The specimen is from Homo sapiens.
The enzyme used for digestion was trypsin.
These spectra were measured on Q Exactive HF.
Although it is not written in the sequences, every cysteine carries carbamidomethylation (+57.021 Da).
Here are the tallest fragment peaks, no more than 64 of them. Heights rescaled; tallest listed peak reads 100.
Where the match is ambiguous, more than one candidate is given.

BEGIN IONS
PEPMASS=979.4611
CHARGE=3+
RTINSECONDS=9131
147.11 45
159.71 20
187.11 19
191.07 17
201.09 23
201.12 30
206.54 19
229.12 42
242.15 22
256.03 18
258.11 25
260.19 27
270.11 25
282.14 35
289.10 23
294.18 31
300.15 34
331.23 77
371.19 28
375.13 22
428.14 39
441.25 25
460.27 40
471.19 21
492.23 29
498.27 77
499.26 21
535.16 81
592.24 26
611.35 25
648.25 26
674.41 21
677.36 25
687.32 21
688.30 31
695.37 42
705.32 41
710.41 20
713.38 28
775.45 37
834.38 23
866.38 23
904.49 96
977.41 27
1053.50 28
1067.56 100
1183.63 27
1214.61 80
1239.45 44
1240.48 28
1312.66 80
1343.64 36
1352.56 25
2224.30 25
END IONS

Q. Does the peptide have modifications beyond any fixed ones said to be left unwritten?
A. None to report.

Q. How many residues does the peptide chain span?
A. 24 residues in total.

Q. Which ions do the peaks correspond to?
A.
147.11  y1
260.19  y2
331.23  y3
371.19  int(LQE)
375.13  int(QMD)
428.14  b4-NH3
460.27  y4
535.16  int(CQMD)
592.24  b5
674.41  y6
687.32  b6-H2O
688.30  b6-NH3
705.32  b6
775.45  y7
904.49  y8
1067.56  y9
1214.61  y10
1239.45  b10
1343.64  y11
1352.56  b11

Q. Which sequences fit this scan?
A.
  QNSDFLCQMDLLQEFYETTLEALK | near certain

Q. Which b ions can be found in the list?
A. b5, b6, b10 and b11.